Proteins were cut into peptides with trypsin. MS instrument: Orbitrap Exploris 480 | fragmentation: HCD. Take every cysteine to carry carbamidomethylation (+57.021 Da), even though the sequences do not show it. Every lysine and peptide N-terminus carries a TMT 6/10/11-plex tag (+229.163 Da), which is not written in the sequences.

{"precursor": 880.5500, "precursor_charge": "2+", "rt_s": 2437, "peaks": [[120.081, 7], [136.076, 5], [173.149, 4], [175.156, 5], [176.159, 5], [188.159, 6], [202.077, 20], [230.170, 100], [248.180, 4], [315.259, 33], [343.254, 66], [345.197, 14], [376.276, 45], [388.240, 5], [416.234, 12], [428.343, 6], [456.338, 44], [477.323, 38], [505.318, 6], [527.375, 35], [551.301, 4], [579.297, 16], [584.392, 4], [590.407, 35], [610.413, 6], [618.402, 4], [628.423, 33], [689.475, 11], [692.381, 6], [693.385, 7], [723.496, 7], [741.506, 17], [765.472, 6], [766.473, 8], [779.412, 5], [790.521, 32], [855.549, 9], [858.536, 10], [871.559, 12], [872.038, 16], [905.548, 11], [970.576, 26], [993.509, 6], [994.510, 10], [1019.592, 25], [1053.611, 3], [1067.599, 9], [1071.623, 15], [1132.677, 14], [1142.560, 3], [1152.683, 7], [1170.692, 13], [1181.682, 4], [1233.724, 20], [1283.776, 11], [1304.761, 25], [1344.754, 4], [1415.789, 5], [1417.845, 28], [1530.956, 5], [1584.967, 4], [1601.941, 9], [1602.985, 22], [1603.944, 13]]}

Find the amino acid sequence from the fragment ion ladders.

Precursor record: m/z 880.5500 | charge 2+ | neutral mass 1759.085 Da.

y series, C-terminal residue first, counted from water plus a proton (19.018):
y1 376.276: +357.258 = K(+229.16)
y2 477.323: +101.047 = T
y3 590.407: +113.084 = L/I
y4 689.475: +99.068 = V
y5 790.521: +101.046 = T
y6 905.548: +115.027 = D
y7 1019.592: +114.044 = N
y8 1132.677: +113.085 = L/I
y9 1233.724: +101.047 = T
y10 1304.761: +71.037 = A
y11 1417.845: +113.084 = L/I
How far from the last y ion to MH+? 342.25 = L/I with the terminal +229.16

b ions in order from the N-terminus, measured from a proton (1.007):
b1 343.254: +342.247 = L/I with the terminal +229.16
b2 456.338: +113.084 = L/I
b3 527.375: +71.037 = A
b4 628.423: +101.048 = T
b5 741.506: +113.083 = L/I
b6 855.549: +114.043 = N
b7 970.576: +115.027 = D
b8 1071.623: +101.047 = T
b9 1170.692: +99.069 = V
b10 1283.776: +113.084 = L/I
What remains between the final b ion and the whole peptide (MH+, less water)? 458.31 = a gap that may be K(+229.16) + T (this step gives no order)

Spectrum assigned to IIATLNDTVLTK (calc. 1759.086 Da). The steps do not tell L from I, so the letters chosen there are not shown by the ladders.

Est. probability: 0.99
Fragment assignments: 230.170 [intact tag], 315.259 [a1], 343.254 [b1], 376.276 [y1], 428.343 [a2], 456.338 [b2], 477.323 [y2], 527.375 [b3], 590.407 [y3], 610.413 [b4-H2O], 628.423 [b4], 689.475 [y4], 723.496 [b5-H2O], 741.506 [b5], 790.521 [y5], 855.549 [b6], 872.038 [precursor-NH3 2+], 905.548 [y6], 970.576 [b7], 1019.592 [y7], 1053.611 [b8-H2O], 1071.623 [b8], 1132.677 [y8], 1152.683 [b9-H2O], 1170.692 [b9], 1233.724 [y9], 1283.776 [b10], 1304.761 [y10], 1417.845 [y11]
Looks chimeric with: DAYISVDFLEK (2+), giving 416.234 [b2], 505.318 [y2], 579.297 [b3], 618.402 [y3], 692.381 [b4], 765.472 [y4], 779.412 [b5], 993.509 [b7]